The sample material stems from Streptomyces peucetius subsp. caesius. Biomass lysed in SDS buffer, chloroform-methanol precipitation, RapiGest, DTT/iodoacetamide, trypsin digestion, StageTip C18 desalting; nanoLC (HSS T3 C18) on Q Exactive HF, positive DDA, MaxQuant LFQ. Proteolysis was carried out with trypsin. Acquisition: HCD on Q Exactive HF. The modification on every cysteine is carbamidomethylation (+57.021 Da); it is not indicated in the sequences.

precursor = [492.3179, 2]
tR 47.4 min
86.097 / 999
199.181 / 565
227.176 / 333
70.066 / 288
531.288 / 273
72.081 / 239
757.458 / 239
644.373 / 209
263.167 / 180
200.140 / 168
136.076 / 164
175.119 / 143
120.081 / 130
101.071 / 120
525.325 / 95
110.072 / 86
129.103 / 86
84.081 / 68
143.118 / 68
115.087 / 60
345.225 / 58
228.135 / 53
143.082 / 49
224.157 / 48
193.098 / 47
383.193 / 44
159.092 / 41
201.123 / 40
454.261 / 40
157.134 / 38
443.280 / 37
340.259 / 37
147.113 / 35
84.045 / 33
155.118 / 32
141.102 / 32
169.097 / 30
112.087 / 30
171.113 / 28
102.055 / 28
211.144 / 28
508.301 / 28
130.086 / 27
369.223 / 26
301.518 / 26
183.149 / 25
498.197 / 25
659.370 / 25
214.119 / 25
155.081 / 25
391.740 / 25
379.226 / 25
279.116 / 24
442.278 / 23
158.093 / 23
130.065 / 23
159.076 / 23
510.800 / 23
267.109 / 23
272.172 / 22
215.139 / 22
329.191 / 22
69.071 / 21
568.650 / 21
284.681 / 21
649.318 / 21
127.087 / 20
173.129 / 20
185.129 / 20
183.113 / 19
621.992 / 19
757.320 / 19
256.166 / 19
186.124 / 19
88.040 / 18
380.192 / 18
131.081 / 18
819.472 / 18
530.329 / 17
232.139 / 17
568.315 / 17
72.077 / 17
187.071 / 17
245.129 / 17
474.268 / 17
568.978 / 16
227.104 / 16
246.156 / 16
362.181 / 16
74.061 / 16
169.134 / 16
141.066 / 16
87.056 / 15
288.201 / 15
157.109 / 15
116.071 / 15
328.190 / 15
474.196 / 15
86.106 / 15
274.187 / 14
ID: LIIIGEVAR, probability 99%
Mods: none; Chemical formula: C45H82N12O12; Share of listed intensity explained: 52%; Bond coverage: 7 of 8; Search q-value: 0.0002; Observed mass: 982.621 Da; Residues whose order the peaks leave open: none
Peak identities:
- 72.08: immonium V
- 84.05: immonium E-H2O
- 86.10: immonium L/I
- 102.06: immonium E
- 112.09: immonium R-NH3
- 143.12: IG-CO internal
- 157.11: y1-H2O
- 158.09: y1-NH3
- 159.08: GE-CO internal
- 171.11: IG internal
- 175.12: y1
- 187.07: GE internal
- 199.18: a2
- 227.18: b2
- 246.16: y2
- 340.26: b3
- 345.23: y3
- 474.27: y4
- 531.29: y5
- 644.37: y6
- 757.46: y7